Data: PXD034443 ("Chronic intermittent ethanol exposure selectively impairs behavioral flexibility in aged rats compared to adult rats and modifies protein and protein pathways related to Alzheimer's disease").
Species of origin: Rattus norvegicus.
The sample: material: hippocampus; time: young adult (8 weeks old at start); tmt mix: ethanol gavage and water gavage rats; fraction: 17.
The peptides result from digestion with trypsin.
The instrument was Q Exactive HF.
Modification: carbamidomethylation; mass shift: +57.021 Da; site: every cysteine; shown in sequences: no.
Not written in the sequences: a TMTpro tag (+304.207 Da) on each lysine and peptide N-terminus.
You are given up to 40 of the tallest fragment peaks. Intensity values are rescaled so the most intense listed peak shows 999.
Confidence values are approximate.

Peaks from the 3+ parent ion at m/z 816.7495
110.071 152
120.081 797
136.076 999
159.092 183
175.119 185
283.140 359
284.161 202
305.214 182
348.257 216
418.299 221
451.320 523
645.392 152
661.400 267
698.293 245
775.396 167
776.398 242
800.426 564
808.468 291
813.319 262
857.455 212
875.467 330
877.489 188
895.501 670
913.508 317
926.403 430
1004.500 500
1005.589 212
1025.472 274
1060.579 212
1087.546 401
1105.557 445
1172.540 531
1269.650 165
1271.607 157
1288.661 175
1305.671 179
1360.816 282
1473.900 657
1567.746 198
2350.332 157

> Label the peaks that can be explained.
120.081,imm(F)
136.076,imm(Y)
159.092,imm(W)
175.119,y1+
283.140,internal PGQ
305.214,intact tag
418.299,b1+
661.400,b3+
698.293,y5+
808.468,b4+
813.319,y6+
877.489,b5-H2O+
895.501,b5+
926.403,y7+
1025.472,y8+
1172.540,y9+
1271.607,y10+

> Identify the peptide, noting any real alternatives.
LGWFSPGQVFVLDEYCAR, probability 0.99